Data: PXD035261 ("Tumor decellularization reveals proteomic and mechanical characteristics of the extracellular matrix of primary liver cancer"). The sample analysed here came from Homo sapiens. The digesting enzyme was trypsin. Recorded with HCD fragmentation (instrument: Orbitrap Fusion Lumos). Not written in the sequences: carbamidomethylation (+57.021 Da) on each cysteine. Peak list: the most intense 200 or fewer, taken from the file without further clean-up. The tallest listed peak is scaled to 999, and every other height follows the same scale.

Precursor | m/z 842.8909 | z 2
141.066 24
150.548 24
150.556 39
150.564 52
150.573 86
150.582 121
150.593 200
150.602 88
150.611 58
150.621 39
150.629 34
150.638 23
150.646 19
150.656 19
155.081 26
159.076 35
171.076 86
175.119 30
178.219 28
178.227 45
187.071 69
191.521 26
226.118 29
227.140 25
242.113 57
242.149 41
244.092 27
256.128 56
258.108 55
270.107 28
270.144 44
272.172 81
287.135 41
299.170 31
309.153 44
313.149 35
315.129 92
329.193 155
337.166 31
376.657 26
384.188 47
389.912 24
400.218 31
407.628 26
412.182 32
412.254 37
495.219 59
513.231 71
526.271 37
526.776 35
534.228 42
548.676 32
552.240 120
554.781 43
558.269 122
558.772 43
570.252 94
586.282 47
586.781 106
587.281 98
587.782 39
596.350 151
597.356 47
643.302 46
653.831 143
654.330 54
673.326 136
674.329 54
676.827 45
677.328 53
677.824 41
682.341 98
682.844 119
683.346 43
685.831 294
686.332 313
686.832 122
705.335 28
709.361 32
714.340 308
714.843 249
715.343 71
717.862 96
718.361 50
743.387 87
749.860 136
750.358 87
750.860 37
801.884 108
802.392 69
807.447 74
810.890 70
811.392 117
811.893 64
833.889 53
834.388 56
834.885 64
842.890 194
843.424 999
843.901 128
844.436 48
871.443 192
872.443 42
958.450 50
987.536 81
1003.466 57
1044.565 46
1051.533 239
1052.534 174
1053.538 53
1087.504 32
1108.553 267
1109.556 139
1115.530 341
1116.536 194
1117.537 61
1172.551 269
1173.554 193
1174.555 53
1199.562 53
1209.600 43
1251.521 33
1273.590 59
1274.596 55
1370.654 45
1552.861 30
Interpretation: GEAGPTGPM[+15.9949]GAM[+15.9949]GPLGPR
Match confidence: confident, 99%
Other candidates: none close
Theoretical neutral mass: 1683.7709 Da | Mass error: -2.2 ppm | Share of listed intensity explained: 67% | Backbone bonds with an ion: 12 of 17 | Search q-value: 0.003 | Species: Homo sapiens | Neutral mass: 1683.767 Da
Marked peaks:
internal GP: 155.081
a2: 159.076
y1: 175.119
b2: 187.071
internal AGP: 226.118
internal GPT: 256.128
b3: 258.108
y2: 272.172
a4: 287.135
internal GPTG: 313.149
b4: 315.129
y3: 329.193
a5: 384.188
b5: 412.182
b6-H2O: 495.219
b6: 513.231
y11-CH4SO++: 526.271
y11-CH4SO++ iso1: 526.776
b7-H2O: 552.240
y12-CH4SO++: 554.781
y11++: 558.269
y11++ iso1: 558.772
b7: 570.252
y12++: 586.781
y12++ iso1: 587.281
y12++ iso2: 587.782
y6: 596.350
y6 iso1: 597.356
y14-CH4SO++: 653.831
y14-CH4SO++ iso1: 654.330
y14-H2O++: 676.827
y14-H2O++ iso1: 677.328
y14-H2O++ iso2: 677.824
y15-CH4SO++: 682.341
y15-CH4SO++ iso1: 682.844
y15-CH4SO++ iso2: 683.346
y14++: 685.831
y14++ iso1: 686.332
y14++ iso2: 686.832
y15-H2O++: 705.335
y15++: 714.340
y15++ iso1: 714.843
y15++ iso2: 715.343
y16-CH4SO++: 717.862
y16-CH4SO++ iso1: 718.361
y7: 743.387
y16++: 749.860
y16++ iso1: 750.358
y16++ iso2: 750.860
y9-CH4SO: 807.447
precursor-CH4SO++: 810.890
precursor-CH4SO++ iso1: 811.392
precursor-CH4SO++ iso2: 811.893
precursor-H2O++: 833.889
precursor-H2O++ iso1: 834.388
precursor-H2O++ iso2: 834.885
precursor++: 842.890
y9: 871.443
y9 iso1: 872.443
y11-CH4SO: 1051.533
y11-CH4SO iso1: 1052.534
y11-CH4SO iso2: 1053.538
y12-CH4SO: 1108.553
y12-CH4SO iso1: 1109.556
y11: 1115.530
y11 iso1: 1116.536
y11 iso2: 1117.537
y12: 1172.551
y12 iso1: 1173.554
y12 iso2: 1174.555
y13-CH4SO: 1209.600
y13: 1273.590
y13 iso1: 1274.596
y14: 1370.654